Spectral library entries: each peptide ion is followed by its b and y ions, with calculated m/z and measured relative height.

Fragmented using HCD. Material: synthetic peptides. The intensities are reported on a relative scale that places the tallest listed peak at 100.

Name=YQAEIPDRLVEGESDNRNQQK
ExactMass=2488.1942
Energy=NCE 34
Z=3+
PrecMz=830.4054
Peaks
147.113 (6) y1
292.129 (45) b2
363.166 (14) b3
394.212 (8) y6^2+
492.209 (12) b4
588.274 (3) y10^2+
787.417 (21) y6
836.922 (17) y14^2+
942.962 (64) y16^2+
973.474 (6) b8
989.476 (6) y8
999.504 (32) y17^2+
1064.025 (31) y18^2+
1086.558 (3) b9
1099.543 (100) y19^2+
1108.022 (3) b19^2+
1163.573 (5) y20^2+
1172.052 (4) b20^2+
1175.540 (10) y10
1304.583 (4) y11
//

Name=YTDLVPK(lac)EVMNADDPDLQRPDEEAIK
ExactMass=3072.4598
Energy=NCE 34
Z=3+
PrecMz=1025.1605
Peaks
147.113 (34) y1
380.145 (100) b3
493.229 (12) b4
705.865 (23) y12^2+
717.353 (14) b12^2+
1198.643 (16) y10
1241.592 (41) y21^2+
1243.081 (16) b21^2+
1410.722 (68) y12
1525.749 (18) y13
//

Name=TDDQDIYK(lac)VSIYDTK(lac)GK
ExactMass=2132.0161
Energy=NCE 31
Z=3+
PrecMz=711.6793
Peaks
147.113 (100) y1
204.134 (4) y2
217.082 (41) b2
404.250 (19) y3
460.167 (16) b4
505.298 (22) y4
526.233 (10) b8^2+
575.194 (23) b5
620.325 (14) y5
688.278 (12) b6
783.388 (49) y6
837.435 (1) y13^2+
851.342 (2) b7
865.394 (1) b14^2+
896.472 (5) y7
965.452 (1) b15^2+
983.504 (52) y8
1051.458 (1) b8
1082.573 (14) y9
1150.526 (5) b9
1282.689 (1) y10
//

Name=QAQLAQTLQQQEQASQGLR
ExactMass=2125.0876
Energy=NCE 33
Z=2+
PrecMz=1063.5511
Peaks
175.119 (40) y1
200.103 (39) b2
288.203 (8) y2
328.162 (80) b3
345.224 (27) y3
441.246 (29) b4
473.283 (20) y4
512.283 (12) b5
560.315 (55) y5
631.352 (45) y6
759.411 (42) y7
888.453 (48) y8
1016.512 (62) y9
1144.571 (73) y10
1272.629 (82) y11
1385.713 (87) y12
1486.761 (100) y13
1614.819 (45) y14
1685.857 (57) y15
1798.941 (23) y16
//